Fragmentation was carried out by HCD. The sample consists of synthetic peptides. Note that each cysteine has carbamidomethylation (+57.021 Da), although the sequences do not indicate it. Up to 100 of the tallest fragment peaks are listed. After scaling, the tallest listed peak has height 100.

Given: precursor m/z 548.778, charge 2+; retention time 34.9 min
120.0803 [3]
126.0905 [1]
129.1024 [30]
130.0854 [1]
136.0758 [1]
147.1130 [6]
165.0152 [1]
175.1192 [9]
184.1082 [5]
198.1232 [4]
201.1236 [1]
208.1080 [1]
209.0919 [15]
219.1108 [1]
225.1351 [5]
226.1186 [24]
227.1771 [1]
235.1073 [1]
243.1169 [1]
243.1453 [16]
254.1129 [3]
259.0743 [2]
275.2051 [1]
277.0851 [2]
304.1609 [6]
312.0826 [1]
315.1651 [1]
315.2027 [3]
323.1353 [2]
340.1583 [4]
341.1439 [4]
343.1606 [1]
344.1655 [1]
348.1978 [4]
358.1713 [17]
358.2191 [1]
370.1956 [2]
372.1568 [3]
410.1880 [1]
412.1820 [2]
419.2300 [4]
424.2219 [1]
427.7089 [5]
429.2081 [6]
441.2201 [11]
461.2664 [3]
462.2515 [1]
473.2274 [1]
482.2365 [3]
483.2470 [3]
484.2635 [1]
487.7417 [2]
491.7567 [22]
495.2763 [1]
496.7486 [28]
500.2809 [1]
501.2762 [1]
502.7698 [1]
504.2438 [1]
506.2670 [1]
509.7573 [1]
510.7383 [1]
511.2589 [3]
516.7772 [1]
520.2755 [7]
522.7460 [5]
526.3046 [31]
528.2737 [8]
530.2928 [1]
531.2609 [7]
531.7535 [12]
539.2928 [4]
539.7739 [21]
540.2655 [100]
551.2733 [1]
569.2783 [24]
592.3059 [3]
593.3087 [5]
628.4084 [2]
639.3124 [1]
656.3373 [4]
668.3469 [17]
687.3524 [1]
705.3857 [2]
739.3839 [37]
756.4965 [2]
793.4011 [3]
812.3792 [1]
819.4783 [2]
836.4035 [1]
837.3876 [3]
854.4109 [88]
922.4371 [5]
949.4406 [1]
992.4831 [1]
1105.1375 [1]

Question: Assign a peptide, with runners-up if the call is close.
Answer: NKDAVQHER
Match confidence: high
Close rivals: n/a

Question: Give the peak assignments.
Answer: 540.2655 is precursor-NH3(2+) | 854.4109 is y7 | 739.3839 is y6 | 226.1186 is b2-NH3 | 569.2783 is y4 | 491.7567 is y8(2+) | 539.7739 is precursor-H2O(2+) | 358.1713 is b3 | 668.3469 is y5 | 243.1453 is b2 | 441.2201 is y3 | 175.1192 is y1 | 528.2737 is b5 | 429.2081 is b4 | 304.1609 is y2 | 225.1351 is b2-H2O | 922.4371 is b8 | 427.7089 is y7(2+) | 341.1439 is b3-NH3 | 340.1583 is b3-H2O | 656.3373 is b6 | 483.2470 is y8-NH3(2+) | 837.3876 is y7-NH3 | 793.4011 is b7 | 370.1956 is y6(2+) | 412.1820 is b4-NH3 | 551.2733 is y4-H2O | 315.1651 is int(KDA) | 639.3124 is b6-NH3 | 836.4035 is y7-H2O | 500.2809 is a5

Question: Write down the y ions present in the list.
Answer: y1, y2, y3, y4, y5, y6, y7 and y8.

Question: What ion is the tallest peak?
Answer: The peak at m/z 540.2655 is assigned to precursor-NH3(2+), which represents the whole peptide after loss of ammonia.

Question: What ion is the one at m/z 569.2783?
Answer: The ion y4 gives the peak at m/z 569.2783; it corresponds to the last 4 residues (QHER), charge 1+.